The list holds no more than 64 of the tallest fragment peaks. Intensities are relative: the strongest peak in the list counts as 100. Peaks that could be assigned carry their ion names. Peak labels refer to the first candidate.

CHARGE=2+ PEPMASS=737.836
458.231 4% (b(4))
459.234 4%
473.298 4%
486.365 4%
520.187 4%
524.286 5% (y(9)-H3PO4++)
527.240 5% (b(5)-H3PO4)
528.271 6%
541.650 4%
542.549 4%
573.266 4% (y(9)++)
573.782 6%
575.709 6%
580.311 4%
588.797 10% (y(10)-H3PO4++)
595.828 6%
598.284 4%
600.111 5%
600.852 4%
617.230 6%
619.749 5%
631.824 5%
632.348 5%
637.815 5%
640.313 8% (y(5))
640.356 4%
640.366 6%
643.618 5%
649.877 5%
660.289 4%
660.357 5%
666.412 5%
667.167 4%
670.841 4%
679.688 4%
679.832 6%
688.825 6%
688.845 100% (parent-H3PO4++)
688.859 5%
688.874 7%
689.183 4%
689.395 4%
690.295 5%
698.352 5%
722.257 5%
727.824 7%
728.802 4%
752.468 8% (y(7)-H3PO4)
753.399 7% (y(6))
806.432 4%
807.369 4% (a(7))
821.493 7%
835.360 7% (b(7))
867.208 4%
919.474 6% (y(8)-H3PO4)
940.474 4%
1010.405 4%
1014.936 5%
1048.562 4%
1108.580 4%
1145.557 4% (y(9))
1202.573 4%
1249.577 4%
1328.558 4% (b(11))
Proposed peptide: AEEKS[+79.9663]PIS[+79.9663]INVK
Chance of being right: 99%
Calculated monoisotopic mass: 1473.6517 Da
Explained intensity: 42%
Bond coverage: 5 of 11
Neutral mass: 1473.657 Da
Residues the ladder does not order: A1-E3, S5-P6, S8-V11

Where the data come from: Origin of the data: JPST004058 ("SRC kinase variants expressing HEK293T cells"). Sample organism: Homo sapiens. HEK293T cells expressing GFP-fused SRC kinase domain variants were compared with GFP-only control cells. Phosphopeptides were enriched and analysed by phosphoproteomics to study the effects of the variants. Sample conditions: strain: HEK293T; material: cell lysate; extract: TiO2 phosphopeptide enrichment. Proteins were subjected to digestion with trypsin.